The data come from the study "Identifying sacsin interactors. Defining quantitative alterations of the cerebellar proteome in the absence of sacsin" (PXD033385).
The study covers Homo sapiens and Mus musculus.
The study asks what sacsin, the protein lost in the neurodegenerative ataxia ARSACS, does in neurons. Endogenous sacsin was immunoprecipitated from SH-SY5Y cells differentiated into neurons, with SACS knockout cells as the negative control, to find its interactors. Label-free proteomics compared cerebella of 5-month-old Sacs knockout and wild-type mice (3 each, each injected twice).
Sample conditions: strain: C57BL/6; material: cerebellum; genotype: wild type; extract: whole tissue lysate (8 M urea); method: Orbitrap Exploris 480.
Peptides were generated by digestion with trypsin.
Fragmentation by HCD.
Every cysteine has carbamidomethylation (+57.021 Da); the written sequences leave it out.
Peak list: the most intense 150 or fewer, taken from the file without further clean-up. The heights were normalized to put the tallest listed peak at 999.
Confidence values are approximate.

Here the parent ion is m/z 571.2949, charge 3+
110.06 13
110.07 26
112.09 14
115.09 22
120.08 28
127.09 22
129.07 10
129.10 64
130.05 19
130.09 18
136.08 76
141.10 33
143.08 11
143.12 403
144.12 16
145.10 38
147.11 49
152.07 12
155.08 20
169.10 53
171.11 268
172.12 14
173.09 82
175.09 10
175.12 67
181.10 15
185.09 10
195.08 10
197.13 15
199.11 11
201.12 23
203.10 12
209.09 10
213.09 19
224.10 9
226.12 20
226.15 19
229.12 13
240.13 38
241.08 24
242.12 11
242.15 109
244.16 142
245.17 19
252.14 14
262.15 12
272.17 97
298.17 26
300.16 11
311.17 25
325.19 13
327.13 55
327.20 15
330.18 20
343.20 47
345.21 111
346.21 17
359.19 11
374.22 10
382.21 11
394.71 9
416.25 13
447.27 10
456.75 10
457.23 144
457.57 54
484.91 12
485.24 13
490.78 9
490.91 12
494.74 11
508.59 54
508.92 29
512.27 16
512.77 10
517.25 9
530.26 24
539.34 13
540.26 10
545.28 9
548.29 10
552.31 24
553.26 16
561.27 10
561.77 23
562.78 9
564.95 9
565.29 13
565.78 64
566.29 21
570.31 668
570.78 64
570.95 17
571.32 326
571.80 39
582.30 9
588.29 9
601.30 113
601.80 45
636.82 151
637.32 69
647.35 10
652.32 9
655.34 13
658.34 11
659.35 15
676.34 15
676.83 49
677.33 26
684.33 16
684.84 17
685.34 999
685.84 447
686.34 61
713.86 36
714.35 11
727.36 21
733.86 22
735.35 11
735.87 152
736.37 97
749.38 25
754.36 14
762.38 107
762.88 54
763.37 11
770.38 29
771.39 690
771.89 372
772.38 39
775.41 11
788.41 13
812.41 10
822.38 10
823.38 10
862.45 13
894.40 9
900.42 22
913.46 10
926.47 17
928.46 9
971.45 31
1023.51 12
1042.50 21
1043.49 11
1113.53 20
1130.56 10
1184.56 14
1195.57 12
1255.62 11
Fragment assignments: 175.12 (y1 +R), 374.22 (y3 +QA), 659.35 (y5 +ER), 330.18 (y5++), 394.71 (y6++ +E), 494.74 (y8++ +AE), 530.26 (y9++ +A), 1130.56 (y10 +A), 565.78 (y10++), 601.30 (y11++ +A), 636.82 (y12++ +A), 685.34 (y13++ +P), 735.87 (y14++ +T), 490.91 (y14+++), 771.39 (y15++ +A), 171.11 (b2 +AV), 242.15 (b3 +A), 343.20 (b4 +T), 733.86 (b15++), 770.38 (y6-H2O), 900.42 (y7-NH3), 971.45 (y8-NH3), 1042.50 (y9-NH3), 1113.53 (y10-NH3), 1184.56 (y11-NH3), 676.34 (y13-H2O++), 676.83 (y13-NH3++), 762.38 (y15-H2O++), 812.41 (y16-NH3++), 325.19 (b4-H2O), 143.12 (a2), 565.29 (precursor-H2O+++), 115.09 (internal AA-CO), 141.10 (internal PA-CO), 143.08 (internal AA), 145.10 (internal AT-CO), 155.08 (internal AT-H2O), 169.10 (internal PA), 173.09 (internal AT), 181.10 (internal TP-H2O), 199.11 (internal TP), 240.13 (internal PAA), 311.17 (internal PAAA), 485.24 (internal ERQA), 112.09 (Imm-R-NH3), 144.12 (a2 13C), 172.12 (b2 13C), 566.29 (y10++ 13C), 601.80 (y11++ 13C), 637.32 (y12++ 13C), 685.84 (y13++ 13C), 736.37 (y14++ 13C), 771.89 (y15++ 13C), 772.38 (y15++ 13C2)
Rank 1: AVATPAAAAAEEERQAR
Confidence: 99%
Mods: none
Monoisotopic mass: 1710.8649 Da
Mass error: -1.2 ppm
Explained intensity: 61%
Species: Mus musculus
Residues whose order the peaks leave open: A1-V2, A10-E11, E13-R14